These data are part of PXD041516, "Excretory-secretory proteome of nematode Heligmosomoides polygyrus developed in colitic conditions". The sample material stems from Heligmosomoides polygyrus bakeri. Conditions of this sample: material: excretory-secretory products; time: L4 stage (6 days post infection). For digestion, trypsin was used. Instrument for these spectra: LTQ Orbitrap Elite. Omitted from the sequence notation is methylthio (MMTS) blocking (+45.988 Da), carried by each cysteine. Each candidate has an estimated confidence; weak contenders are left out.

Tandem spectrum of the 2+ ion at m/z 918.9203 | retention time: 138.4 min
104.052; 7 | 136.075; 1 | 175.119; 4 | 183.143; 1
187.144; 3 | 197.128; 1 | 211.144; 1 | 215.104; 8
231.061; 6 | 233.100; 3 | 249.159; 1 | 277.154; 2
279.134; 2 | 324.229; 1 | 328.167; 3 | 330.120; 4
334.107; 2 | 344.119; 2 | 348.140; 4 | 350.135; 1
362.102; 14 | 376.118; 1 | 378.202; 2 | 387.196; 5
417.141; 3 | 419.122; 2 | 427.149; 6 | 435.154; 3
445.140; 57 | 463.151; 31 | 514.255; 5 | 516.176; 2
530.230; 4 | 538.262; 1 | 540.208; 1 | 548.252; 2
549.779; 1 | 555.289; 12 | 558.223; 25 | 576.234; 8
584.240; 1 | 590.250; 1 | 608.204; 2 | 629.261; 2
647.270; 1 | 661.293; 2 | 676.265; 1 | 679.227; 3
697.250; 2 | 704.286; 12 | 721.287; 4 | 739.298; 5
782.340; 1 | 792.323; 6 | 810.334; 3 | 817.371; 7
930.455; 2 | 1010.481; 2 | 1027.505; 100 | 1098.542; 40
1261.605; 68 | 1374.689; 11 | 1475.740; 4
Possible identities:
#1 DDMTIYAPILCPAPDR	near certain, 99%
Modified residues: only the fixed ones
Theoretical neutral mass: 1835.8256 Da
Mass error: +0.2 ppm
Bond coverage: 12 of 15
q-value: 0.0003
Protein: Col_cuticle_N domain-containing protein (HPBE_LOCUS7894, A0A183FL14)
Residues: 127-142
Measured neutral mass: 1835.826 Da
Order not fixed by the main ion series: P12-A13, P14-D15
Peaks accounted for:
* 175.119 = y1
* 387.196 = y3
* 555.289 = y5
* 704.286 = y6
* 817.371 = y7
* 930.455 = y8
* 1027.505 = y9
* 514.255 = y9 2+
* 1098.542 = y10
* 549.779 = y10 2+
* 1261.605 = y11
* 1374.689 = y12
* 1475.740 = y13
* 231.061 = b2
* 362.102 = b3
* 463.151 = b4
* 576.234 = b5
* 739.298 = b6
* 810.334 = b7
* 538.262 = y5-NH3
* 1010.481 = y9-NH3
* 445.140 = b4-H2O
* 558.223 = b5-H2O
* 721.287 = b6-H2O
* 792.323 = b7-H2O
* 334.107 = a3
* 435.154 = a4
* 782.340 = a7
* 211.144 = internal PI
* 249.159 = internal IY-CO
* 277.154 = internal IY
* 324.229 = internal PIL
* 378.202 = internal TIY
* 104.052 = immonium M
* 136.075 = immonium Y